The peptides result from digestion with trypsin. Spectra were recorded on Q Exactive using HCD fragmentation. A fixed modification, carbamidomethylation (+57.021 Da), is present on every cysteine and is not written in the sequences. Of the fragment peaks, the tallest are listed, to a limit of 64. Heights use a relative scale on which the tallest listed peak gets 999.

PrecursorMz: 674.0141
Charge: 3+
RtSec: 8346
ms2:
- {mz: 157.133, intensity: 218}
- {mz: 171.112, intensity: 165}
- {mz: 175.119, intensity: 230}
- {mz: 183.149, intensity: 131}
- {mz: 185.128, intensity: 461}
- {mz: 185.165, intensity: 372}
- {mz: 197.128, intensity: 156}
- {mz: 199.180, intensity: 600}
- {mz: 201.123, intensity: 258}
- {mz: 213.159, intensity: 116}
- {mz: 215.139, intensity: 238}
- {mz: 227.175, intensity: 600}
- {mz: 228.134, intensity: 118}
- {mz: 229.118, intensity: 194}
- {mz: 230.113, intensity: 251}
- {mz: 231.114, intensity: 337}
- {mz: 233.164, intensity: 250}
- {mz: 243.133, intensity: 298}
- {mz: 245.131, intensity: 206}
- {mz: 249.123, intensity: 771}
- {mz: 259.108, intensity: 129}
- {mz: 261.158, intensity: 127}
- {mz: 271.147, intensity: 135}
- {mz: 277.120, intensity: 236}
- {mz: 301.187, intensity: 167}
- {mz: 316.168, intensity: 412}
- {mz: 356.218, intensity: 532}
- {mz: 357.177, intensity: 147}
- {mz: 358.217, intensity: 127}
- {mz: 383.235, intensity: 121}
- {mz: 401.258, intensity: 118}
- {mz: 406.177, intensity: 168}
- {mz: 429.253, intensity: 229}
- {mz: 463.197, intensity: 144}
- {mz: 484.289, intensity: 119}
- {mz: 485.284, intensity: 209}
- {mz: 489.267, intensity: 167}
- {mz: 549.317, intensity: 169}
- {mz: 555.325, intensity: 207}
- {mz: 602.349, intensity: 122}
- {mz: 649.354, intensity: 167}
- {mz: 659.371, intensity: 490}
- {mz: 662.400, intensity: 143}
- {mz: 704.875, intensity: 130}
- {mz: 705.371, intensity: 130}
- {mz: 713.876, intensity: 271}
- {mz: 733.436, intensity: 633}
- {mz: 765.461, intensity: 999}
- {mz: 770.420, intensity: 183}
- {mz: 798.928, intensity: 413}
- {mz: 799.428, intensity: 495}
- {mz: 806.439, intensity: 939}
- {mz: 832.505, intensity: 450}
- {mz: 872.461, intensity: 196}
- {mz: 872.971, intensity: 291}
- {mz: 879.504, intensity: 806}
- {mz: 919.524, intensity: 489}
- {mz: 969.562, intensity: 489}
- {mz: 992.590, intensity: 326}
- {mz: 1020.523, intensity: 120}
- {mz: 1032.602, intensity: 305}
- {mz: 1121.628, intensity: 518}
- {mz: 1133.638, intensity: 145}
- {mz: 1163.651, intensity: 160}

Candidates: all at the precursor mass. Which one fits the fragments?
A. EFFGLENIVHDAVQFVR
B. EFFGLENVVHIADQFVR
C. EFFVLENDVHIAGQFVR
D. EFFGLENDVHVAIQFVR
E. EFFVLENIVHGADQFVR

D fits best. Number of matched b and y ions: 8 for A, 8 for B, 5 for C, 13 for D and 5 for E.

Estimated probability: 99%
Identified fragments: 249.123 = a2, 733.436 = y6, 799.428 = y14++ isotope, 969.562 = y8, 832.505 = y7, 798.928 = y14++, 713.876 = y12++, 277.120 = b2, 175.119 = y1, 485.284 = y8++, 872.461 = y15++, 770.420 = y13++, 549.317 = y4, 406.177 = b3-H2O, 649.354 = y11++, 357.177 = internal-LEN, 463.197 = b4-H2O, 662.400 = y5, 704.875 = y12-H2O++, 705.371 = y12-NH3++, 259.108 = b2-H2O
Likely co-fragmented peptide: LAMLLFGIDNIK, charge 2, m/z 674.39; its peaks: 185.128 = b2, 316.168 = b3, 429.253 = b4, 489.267 = y4, 602.349 = y5, 659.371 = y6, 806.439 = y7, 919.524 = y8, 1163.651 = y10